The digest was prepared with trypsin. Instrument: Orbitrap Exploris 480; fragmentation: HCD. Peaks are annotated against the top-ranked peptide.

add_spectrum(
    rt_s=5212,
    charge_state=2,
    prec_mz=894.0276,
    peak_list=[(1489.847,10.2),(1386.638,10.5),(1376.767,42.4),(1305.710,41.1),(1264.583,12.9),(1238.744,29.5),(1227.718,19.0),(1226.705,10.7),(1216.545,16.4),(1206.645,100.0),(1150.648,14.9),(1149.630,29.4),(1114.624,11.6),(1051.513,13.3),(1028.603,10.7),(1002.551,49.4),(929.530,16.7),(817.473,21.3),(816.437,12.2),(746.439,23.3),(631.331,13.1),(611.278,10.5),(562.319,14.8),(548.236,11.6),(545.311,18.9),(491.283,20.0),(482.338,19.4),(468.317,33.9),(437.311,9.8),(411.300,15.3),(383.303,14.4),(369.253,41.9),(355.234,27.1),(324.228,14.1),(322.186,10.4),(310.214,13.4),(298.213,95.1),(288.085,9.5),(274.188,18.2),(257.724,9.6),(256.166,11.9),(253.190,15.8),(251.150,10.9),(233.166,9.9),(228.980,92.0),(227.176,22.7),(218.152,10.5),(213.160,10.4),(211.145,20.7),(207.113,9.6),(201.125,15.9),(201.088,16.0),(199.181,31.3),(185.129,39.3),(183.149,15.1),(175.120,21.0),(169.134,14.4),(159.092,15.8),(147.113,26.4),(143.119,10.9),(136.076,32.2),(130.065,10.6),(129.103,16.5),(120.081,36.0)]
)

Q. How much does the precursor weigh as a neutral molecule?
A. 1786.041 Da; that is (m/z − 1.00728) times 2.

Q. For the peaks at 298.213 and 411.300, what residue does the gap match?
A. Between the peaks lies a gap of 113.087, matching leucine or isoleucine (L/I), for which the residue mass is 113.084.

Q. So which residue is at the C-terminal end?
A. Lysine (K).

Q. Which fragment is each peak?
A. y1 +K (147.113); y2 +A (218.152); y5 +SSV (491.283); y6 +A (562.319); y8 +AI (746.439); y9 +A (817.473); y11 +GQ (1002.551); y12 +F (1149.630); y13 +G (1206.645); y14 +V (1305.710); y15 +A (1376.767); y16 +I (1489.847); b2 +LA (185.129); b3 +L (298.213); b4 +I (411.300); b5 +A (482.338); y1-H2O (129.103); y2-NH3 (201.125); a4 (383.303); int(LI-CO) (199.181); int(LI) (227.176); int(AAI) (256.166); int(ALIA) (369.253); imm F (120.081)

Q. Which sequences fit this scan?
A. {"LALIAVGFGQAAIASSVAK": 0.99}